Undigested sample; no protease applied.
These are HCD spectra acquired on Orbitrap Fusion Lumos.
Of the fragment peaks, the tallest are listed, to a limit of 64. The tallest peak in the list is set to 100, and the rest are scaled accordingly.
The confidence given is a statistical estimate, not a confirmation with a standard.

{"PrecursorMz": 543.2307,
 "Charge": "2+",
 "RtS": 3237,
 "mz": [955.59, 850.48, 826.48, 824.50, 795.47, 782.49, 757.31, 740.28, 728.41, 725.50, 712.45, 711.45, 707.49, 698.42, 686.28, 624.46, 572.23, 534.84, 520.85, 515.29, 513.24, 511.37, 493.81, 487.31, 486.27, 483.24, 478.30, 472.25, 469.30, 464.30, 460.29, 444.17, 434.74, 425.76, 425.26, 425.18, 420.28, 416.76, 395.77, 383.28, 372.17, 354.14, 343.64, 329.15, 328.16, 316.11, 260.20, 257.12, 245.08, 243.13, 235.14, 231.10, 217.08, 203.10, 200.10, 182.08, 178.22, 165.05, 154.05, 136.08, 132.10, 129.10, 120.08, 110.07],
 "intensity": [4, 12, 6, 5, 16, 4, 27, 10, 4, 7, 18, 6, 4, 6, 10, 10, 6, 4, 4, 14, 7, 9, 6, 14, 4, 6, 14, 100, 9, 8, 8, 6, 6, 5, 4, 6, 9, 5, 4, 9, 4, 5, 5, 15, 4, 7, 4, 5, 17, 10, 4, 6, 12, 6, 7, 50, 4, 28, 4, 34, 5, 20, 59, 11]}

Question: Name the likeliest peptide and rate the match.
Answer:
1. DEAQQNAFY 99%

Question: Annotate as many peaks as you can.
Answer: 120.08 = imm. F; 136.08 = imm. Y; 182.08 = y1; 217.08 = a2; 245.08 = b2; 316.11 = b3; 328.16 = internal AQQ; 329.15 = y2; 444.17 = b4; 572.23 = b5; 686.28 = b6; 740.28 = b7-17; 757.31 = b7

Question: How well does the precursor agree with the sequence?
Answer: Calculated m/z 543.2304 implies an error of +0.6 ppm.